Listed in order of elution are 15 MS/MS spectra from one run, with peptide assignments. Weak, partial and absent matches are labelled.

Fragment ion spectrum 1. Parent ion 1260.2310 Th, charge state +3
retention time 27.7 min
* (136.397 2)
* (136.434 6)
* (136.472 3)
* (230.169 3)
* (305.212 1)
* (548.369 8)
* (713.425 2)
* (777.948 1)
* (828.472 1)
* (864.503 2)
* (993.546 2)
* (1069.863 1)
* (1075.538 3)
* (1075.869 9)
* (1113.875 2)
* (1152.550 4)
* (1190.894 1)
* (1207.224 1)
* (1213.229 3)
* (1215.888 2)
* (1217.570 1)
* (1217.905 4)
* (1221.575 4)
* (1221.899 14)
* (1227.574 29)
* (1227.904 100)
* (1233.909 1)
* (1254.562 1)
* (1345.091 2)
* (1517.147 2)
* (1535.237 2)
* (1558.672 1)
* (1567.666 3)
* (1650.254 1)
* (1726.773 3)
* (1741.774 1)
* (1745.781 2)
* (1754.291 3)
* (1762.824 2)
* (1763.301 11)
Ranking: no confident match

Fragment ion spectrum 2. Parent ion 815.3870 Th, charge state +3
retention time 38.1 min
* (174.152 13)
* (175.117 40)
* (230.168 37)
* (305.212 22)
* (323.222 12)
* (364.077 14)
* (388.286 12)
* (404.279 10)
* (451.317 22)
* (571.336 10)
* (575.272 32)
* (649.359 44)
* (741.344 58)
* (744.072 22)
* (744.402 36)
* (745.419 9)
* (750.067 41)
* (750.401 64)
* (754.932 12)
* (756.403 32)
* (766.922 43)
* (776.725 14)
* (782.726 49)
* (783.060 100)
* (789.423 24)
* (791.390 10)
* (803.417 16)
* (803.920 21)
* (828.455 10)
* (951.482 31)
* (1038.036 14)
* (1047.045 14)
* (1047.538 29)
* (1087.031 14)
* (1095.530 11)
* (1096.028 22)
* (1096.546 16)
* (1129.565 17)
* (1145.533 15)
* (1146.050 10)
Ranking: {"[+304.2071]-TSSK[+304.2071]ESS[+79.9663]PIPS[+79.9663]PTSDR": "likely, 65%", "[+304.2071]-TSSK[+304.2071]ES[+79.9663]SPIPS[+79.9663]PTSDR": "unlikely, 15%", "none of these": "unlikely, 20%"}
Labelled peaks for the leading candidate:
y1 175.117
cleaved tag 305.212
b5^2+ 571.336
y5 575.272
b7-H3PO4^2+ 649.359
y7-H3PO4 741.344
prec-H3PO4^3+ 782.726
prec-H3PO4^3+ 13C 783.060
b9^2+ 803.417
b9^2+ 13C 803.920
y9-H3PO4 951.482

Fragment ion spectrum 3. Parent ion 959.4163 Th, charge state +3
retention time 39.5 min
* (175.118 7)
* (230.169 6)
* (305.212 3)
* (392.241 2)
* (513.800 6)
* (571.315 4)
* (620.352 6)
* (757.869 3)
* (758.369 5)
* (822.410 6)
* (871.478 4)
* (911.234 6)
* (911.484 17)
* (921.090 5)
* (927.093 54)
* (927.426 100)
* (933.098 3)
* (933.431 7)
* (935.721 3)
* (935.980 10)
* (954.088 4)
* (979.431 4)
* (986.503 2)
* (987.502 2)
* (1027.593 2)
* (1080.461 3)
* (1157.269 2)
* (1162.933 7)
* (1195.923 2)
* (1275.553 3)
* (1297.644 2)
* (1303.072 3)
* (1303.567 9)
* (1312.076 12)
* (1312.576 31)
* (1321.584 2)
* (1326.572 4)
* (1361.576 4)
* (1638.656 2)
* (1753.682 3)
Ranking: {"[+304.2071]-SLDSDES[+79.9663]EDEEDDYQQK[+304.2071]R": "likely, 75%", "[+304.2071]-SLDS[+79.9663]DESEDEEDDYQQK[+304.2071]R": "unlikely, 15%"}
Labelled peaks for the leading candidate:
y1 175.118
cleaved tag 305.212
b1 392.241
y5^2+ 513.800
y6^2+ 571.315
b3 620.352
y9^2+ 757.869
b5 822.410

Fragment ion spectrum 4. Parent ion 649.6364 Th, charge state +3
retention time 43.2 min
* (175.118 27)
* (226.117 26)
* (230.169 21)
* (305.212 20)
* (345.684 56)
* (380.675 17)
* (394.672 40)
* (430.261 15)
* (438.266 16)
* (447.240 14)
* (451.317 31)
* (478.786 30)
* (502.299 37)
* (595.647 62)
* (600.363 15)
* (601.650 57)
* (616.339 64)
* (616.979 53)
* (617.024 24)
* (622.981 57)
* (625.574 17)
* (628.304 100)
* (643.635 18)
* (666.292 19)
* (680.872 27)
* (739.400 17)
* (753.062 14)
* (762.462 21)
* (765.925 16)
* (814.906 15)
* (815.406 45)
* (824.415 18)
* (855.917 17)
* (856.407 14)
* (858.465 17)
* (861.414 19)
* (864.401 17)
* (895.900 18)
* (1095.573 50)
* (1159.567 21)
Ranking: {"[+304.2071]-C[+57.0215]RS[+79.9663]PGM[+15.9949]LEPLGSSR": "probable, 90%"}
Modifications: a TMTpro tag on the N-terminus, carbamidomethylation on C1, phosphorylation on S3 and oxidation on M6; Species: Homo sapiens; Residues the ladder does not order: C1-S3, P4-M6, L7-E8, P9-S13
Labelled peaks:
y1 175.118
cleaved tag 305.212
b3-H3PO4^2+ 345.684
b3^2+ 394.672
y6 616.339
prec-H3PO4^3+ 616.979
prec-CH4SO^3+ 628.304
prec-H2O^3+ 643.635
b8^2+ 666.292
y8 858.465
y11-CH4SO 1095.573
y11 1159.567

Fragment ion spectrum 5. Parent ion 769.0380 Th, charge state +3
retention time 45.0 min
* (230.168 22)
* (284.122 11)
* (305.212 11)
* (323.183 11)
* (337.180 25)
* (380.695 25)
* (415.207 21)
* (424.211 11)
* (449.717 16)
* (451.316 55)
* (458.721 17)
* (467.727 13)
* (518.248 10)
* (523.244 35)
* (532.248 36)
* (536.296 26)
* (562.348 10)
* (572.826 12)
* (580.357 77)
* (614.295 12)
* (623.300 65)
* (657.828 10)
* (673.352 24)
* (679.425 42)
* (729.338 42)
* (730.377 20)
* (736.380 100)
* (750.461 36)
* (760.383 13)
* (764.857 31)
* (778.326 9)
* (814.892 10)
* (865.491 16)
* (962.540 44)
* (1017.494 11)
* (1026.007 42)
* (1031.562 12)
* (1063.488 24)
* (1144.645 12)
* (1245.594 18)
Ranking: {"[+304.2071]-SSGHSSSELS[+79.9663]PDAVEK[+304.2071]": "confident, 99%"}
Modifications: a TMTpro tag on the N-terminus, phosphorylation on S10 and a TMTpro tag on K16; Species: Homo sapiens; Residues the ladder does not order: S1-G3, L9-S10
Labelled peaks:
internal-PDA 284.122
cleaved tag 305.212
b4^2+ 337.180
b5^2+ 380.695
b6-H2O^2+ 415.207
b6^2+ 424.211
y1 451.316
b7-H2O^2+ 458.721
b7^2+ 467.727
b8-H2O^2+ 523.244
b8^2+ 532.248
b3 536.296
y2-H2O 562.348
y8-H3PO4^2+ 572.826
y2 580.357
b10-H3PO4^2+ 623.300
b4 673.352
y3 679.425
b12-H3PO4^2+ 729.338
prec-H3PO4^3+ 736.380
y4 750.461
b5 760.383
b13-H3PO4^2+ 764.857
b12^2+ 778.326
y5 865.491
y6 962.540
y7-H3PO4 1031.562
b8 1063.488
y8-H3PO4 1144.645
b10-H3PO4 1245.594

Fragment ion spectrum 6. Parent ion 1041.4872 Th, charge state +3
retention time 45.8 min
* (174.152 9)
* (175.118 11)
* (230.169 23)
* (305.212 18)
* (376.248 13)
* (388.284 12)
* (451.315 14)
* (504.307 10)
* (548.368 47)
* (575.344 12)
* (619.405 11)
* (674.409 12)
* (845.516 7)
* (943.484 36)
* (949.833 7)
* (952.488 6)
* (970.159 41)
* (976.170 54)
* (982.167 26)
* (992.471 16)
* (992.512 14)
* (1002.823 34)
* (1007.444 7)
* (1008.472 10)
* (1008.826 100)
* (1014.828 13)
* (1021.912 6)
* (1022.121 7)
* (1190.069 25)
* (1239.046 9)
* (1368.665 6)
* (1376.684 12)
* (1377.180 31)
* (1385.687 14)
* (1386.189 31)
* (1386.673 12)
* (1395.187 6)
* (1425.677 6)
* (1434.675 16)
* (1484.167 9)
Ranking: {"[+304.2071]-AQAVS[+79.9663]EEEEEEEGK[+304.2071]SSS[+79.9663]PK[+304.2071]": "possible, 60%", "[+304.2071]-AQAVS[+79.9663]EEEEEEEGK[+304.2071]S[+79.9663]SSPK[+304.2071]": "unlikely, 10%", "[+304.2071]-AQAVS[+79.9663]EEEEEEEGK[+304.2071]SS[+79.9663]SPK[+304.2071]": "unlikely, 10%", "none of these": "unlikely, 20%"}
Labelled peaks for the leading candidate:
cleaved tag 305.212
b1 376.248
y1 451.315
b2 504.307
y2 548.368
b3 575.344
b4 674.409
prec-H3PO4^3+ 1008.826
b17-H3PO4^2+ 1239.046

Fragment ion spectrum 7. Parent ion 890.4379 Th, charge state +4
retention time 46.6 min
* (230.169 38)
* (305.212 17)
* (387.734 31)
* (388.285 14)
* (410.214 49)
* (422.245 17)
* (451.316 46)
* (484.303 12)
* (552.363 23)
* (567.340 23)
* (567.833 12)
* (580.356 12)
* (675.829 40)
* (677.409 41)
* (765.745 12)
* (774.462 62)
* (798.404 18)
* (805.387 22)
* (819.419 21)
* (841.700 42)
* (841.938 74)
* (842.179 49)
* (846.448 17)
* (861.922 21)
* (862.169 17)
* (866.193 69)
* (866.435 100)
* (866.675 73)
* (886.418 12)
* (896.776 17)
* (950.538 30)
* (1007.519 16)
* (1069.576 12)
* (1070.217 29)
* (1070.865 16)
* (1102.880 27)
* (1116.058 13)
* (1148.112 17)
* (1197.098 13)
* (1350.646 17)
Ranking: {"[+304.2071]-EK[+304.2071]TPS[+79.9663]PK[+304.2071]EEDEEPES[+79.9663]PPEK[+304.2071]": "probable, 85%", "none of these": "unlikely, 15%"}
Modifications: a TMTpro tag on the N-terminus, a TMTpro tag on K2, phosphorylation on S5, a TMTpro tag on K7, phosphorylation on S15 and a TMTpro tag on K19; Species: Homo sapiens; Residues the ladder does not order: E1-T3, P4-S15
Labelled peaks:
cleaved tag 305.212
y4^2+ 387.734
y5-H3PO4^2+ 422.245
y1 451.316
b3^2+ 484.303
b5-H3PO4^2+ 567.340
y2 580.356
y3 677.409
y4 774.462
internal-K[+304.2071]TPS[+79.9663] 798.404
y7-H3PO4 1069.576

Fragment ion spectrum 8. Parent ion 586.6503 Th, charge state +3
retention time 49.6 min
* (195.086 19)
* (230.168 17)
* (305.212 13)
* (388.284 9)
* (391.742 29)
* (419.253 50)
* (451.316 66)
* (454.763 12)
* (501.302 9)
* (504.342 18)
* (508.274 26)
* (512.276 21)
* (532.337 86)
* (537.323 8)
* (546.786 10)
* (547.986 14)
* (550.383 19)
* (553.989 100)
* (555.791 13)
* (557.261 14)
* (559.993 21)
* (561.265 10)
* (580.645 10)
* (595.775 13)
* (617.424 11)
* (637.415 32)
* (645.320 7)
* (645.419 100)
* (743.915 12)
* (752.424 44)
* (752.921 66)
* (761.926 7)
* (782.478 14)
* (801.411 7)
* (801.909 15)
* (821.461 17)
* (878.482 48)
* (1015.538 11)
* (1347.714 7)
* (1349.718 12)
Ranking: {"[+304.2071]-NIIHGS[+79.9663]DSVK[+304.2071]": "confident, 99%"}
Modifications: a TMTpro tag on the N-terminus, phosphorylation on S6 and a TMTpro tag on K10; Residues the ladder does not order: G5-D7
Labelled peaks:
internal-HG 195.086
cleaved tag 305.212
b4^2+ 391.742
b1 419.253
y1 451.316
b6-H3PO4^2+ 454.763
a2 504.342
y7-H3PO4^2+ 508.274
b7-H3PO4^2+ 512.276
b2 532.337
y2 550.383
prec-H3PO4^3+ 553.989
b8-H3PO4^2+ 555.791
y7^2+ 557.261
b7^2+ 561.265
prec-H2O^3+ 580.645
b8-H2O^2+ 595.775
a3 617.424
y3 637.415
b3 645.419
b4 782.478
y5-H3PO4 821.461
y6-H3PO4 878.482
y7-H3PO4 1015.538

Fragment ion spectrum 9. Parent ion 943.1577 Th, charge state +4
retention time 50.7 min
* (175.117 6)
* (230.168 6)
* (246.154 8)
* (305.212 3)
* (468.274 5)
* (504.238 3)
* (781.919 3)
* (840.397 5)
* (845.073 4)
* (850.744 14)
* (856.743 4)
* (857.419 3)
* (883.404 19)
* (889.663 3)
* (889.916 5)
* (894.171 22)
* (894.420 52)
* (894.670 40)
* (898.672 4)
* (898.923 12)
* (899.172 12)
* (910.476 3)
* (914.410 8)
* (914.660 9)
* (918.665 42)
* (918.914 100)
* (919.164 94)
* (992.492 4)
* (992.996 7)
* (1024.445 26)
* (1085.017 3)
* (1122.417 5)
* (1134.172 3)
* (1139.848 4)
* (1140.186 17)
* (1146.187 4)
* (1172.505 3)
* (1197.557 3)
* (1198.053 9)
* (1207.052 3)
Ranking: {"[+304.2071]-YQEDS[+79.9663]DPERS[+79.9663]DYEEQQLQK[+304.2071]EEEAR": "probable, 85%", "none of these": "unlikely, 15%"}
Modifications: a TMTpro tag on the N-terminus, phosphorylation on S5, phosphorylation on S10 and a TMTpro tag on K19; Species: Homo sapiens; Residues the ladder does not order: Q2-D4, S5-D6, P7-D11, Y12-E14, Q15-E20
Labelled peaks:
y1 175.117
y2 246.154
cleaved tag 305.212
b1 468.274
y4 504.238
y10^2+ 781.919
b4 840.397
y18^3+ 883.404
prec-H3PO4^4+ 918.665
prec-H3PO4^4+ 13C 918.914
prec-H3PO4^4+ 13C2 919.164
y13^2+ 992.492
y13^2+ 13C 992.996
b6-H3PO4 1024.445
b6 1122.417

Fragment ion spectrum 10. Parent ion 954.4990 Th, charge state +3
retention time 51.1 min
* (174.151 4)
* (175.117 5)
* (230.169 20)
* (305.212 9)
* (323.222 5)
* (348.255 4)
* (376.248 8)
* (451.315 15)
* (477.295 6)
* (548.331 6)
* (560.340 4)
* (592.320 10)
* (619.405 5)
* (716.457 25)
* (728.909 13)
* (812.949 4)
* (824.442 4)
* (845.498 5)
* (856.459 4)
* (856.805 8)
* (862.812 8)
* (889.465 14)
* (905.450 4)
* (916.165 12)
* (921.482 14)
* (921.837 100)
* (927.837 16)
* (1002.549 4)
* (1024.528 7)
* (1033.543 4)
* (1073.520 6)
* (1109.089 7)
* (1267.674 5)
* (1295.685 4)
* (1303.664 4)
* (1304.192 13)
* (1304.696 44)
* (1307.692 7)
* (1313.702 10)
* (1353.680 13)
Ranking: {"[+304.2071]-ATAPQTQHVS[+79.9663]PMRQVEPPAK[+304.2071]": "confident, 99%"}
Modifications: a TMTpro tag on the N-terminus, phosphorylation on S10 and a TMTpro tag on K20; Species: Homo sapiens; Residues the ladder does not order: P4-Q7, H8-S10, P11-V15, P18-A19
Labelled peaks:
cleaved tag 305.212
a1 348.255
b1 376.248
y1 451.315
b2 477.295
b3 548.331
y3 619.405
y4 716.457
y10^2+ 728.909
y12-H3PO4^2+ 812.949
y5 845.498
prec-H3PO4^3+ 921.837
b7 1002.549
b16-H3PO4^2+ 1024.528
b16^2+ 1073.520
b10-H3PO4 1307.692

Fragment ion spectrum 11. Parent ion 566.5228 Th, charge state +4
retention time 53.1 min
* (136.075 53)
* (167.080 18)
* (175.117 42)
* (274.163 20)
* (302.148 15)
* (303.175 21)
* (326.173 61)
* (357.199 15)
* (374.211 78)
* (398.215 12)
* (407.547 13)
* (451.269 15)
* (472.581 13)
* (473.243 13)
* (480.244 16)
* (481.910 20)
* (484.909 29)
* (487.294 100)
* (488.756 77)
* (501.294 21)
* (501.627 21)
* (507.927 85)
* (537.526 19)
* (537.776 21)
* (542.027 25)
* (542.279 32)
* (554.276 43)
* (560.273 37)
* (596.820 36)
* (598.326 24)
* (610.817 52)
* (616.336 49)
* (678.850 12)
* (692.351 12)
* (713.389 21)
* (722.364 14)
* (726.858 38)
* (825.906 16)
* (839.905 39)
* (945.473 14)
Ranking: {"[+304.2071]-RRDEDMLYS[+79.9663]PELAQR": "confident, 99%"}
Modifications: a TMTpro tag on the N-terminus and phosphorylation on S9; Residues the ladder does not order: R1-D5
Labelled peaks:
imm(Y) 136.075
y1 175.117
y2 303.175
b5^3+ 326.173
y6^2+ 357.199
y3 374.211
b7^3+ 407.547
y8-H3PO4^2+ 473.243
b5-NH3^2+ 480.244
y4 487.294
b5^2+ 488.756
prec-H3PO4^4+ 542.027
prec-H3PO4^4+ 13C 542.279
b6^2+ 554.276
y5-H2O 598.326
b7^2+ 610.817
y5 616.336
b8^2+ 692.351
y6 713.389
b9-H3PO4^2+ 726.858
b11-H3PO4^2+ 839.905
y8-H3PO4 945.473

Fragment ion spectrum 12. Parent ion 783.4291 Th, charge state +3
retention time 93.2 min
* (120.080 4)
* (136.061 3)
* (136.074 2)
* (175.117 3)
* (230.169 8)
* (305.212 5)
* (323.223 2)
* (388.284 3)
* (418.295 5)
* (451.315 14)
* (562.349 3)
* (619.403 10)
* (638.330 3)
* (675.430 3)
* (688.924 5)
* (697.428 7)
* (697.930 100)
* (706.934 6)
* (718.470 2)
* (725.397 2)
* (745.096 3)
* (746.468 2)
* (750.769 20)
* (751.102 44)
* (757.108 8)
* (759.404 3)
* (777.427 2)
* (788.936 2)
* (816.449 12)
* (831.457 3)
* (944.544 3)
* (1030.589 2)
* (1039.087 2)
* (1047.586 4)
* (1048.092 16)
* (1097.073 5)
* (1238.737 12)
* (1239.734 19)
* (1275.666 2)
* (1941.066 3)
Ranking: {"[+304.2071]-LSGLAAPDYTRLS[+79.9663]PAK[+304.2071]": "probable, 90%"}
Modifications: a TMTpro tag on the N-terminus, phosphorylation on S13 and a TMTpro tag on K16; Species: Homo sapiens; Residues the ladder does not order: S2-G3, A6-R11, L12-S13, P14-A15
Labelled peaks:
imm(Y) 136.074
cleaved tag 305.212
b1 418.295
y1 451.315
b3 562.349
y3 619.403
b4 675.430
a5 718.470
b11^2+ 725.397
b5 746.468
prec-H3PO4^3+ 750.769
prec-H3PO4^3+ 13C 751.102
prec-H2O^3+ 777.427
b13-H3PO4^2+ 816.449
b10-H2O 1275.666

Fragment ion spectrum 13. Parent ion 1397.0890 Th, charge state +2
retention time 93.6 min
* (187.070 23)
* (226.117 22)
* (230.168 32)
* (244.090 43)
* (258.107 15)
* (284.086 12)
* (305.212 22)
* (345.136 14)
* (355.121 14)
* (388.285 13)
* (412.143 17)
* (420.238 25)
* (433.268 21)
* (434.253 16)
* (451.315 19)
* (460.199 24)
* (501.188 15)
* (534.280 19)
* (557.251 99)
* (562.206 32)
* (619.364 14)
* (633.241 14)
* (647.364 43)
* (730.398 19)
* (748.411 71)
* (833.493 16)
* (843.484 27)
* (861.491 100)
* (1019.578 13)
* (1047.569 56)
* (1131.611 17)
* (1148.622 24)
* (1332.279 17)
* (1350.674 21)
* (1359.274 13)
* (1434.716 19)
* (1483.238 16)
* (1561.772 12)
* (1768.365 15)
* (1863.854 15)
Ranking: {"[+304.2071]-DNLTLWTSDT[+79.9663]QGDEAEAGEGGEN": "probable, 85%", "[+304.2071]-DNLTLWTS[+79.9663]DTQGDEAEAGEGGEN": "unlikely, 15%"}
Modifications: a TMTpro tag on the N-terminus and phosphorylation on T10; Species: Homo sapiens; Residues the ladder does not order: S8-D9, T10-E16, G18-N23
Labelled peaks for the leading candidate:
internal-GE 187.070
y2-H2O 244.090
internal-EAG 258.107
cleaved tag 305.212
b1 420.238
b2 534.280
y6 562.206
a3 619.364
y7 633.241
b3 647.364
b4-H2O 730.398
b4 748.411
a5 833.493
b5-H2O 843.484
b5 861.491
a6 1019.578
b6 1047.569
b7 1148.622
b9 1350.674
b11-H3PO4 1561.772

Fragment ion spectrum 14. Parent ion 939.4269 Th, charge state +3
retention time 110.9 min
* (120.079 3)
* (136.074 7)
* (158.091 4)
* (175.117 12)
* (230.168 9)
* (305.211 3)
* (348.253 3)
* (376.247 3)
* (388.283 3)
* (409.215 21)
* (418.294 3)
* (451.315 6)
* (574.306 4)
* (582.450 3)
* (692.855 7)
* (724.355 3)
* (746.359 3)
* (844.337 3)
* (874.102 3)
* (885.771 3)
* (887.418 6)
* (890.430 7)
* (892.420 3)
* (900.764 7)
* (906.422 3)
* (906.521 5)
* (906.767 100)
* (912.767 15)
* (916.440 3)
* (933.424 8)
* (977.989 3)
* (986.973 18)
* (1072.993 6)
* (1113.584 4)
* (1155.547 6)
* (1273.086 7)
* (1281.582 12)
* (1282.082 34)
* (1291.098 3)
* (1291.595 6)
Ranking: {"[+304.2071]-AES[+79.9663]GDSLGSEDRDLLYSIDAYR": "probable, 90%"}
Modifications: a TMTpro tag on the N-terminus and phosphorylation on S3; Species: Homo sapiens; Residues the ladder does not order: E2-S3, G4-D5, S6-D11, R12-D13, S17-D19, A20-Y21
Labelled peaks:
imm(Y) 136.074
y1-NH3 158.091
y1 175.117
cleaved tag 305.211
a1 348.253
b1 376.247
y3 409.215
b3-H3PO4 574.306
y11^2+ 692.855
y6 724.355
b5-H3PO4 746.359
b5 844.337
y7 887.418
prec-H3PO4^3+ 906.767
b15-H3PO4^2+ 916.440
prec-H2O^3+ 933.424
y17^2+ 986.973
y19^2+ 1072.993
y9 1113.584
b19-H3PO4^2+ 1155.547

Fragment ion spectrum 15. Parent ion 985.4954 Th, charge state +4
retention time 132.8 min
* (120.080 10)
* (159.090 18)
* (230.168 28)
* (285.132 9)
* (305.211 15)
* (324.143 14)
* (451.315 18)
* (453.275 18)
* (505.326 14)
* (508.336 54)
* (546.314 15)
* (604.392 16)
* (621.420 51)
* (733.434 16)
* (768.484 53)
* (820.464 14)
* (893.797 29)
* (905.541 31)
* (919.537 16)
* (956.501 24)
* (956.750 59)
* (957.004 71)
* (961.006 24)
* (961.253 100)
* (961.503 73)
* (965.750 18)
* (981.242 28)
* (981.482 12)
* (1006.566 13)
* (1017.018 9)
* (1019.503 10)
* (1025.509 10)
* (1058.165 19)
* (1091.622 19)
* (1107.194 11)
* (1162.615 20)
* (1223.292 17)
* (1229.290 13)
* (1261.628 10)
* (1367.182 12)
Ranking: {"[+304.2071]-SLVESVSSS[+79.9663]PNK[+304.2071]ESNEEEQVWHFLGK[+304.2071]": "likely, 75%", "[+304.2071]-SLVESVSS[+79.9663]SPNK[+304.2071]ESNEEEQVWHFLGK[+304.2071]": "unlikely, 20%"}
Species: Homo sapiens
Labelled peaks for the leading candidate:
imm(F) 120.080
imm(W) 159.090
internal-HF 285.132
cleaved tag 305.211
internal-WH 324.143
y1 451.315
y5^2+ 453.275
b2 505.326
y2 508.336
y6^2+ 546.314
b3 604.392
y3 621.420
b4 733.434
y4 768.484
b5 820.464
y17^3+ 893.797
y5 905.541
b6 919.537
prec-H3PO4^4+ 961.006
prec-H3PO4^4+ 13C 961.253
prec-H3PO4^4+ 13C2 961.503
prec-NH3^4+ 981.242
b7 1006.566
b13^2+ 1017.018
y6 1091.622
b9-H3PO4 1162.615

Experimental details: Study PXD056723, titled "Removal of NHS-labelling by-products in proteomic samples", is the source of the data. Species listed for the study: Homo sapiens and Bos taurus. Sample conditions: strain: Expi293; material: cell line tryptic peptides; treatment: pooled quench conditions; extract: phosphopeptide enriched (Zr IMAC); pooled channels: Tris, hydroxylamine, methylamine quench. Digestion: trypsin. Measured on Orbitrap Ascend (HCD).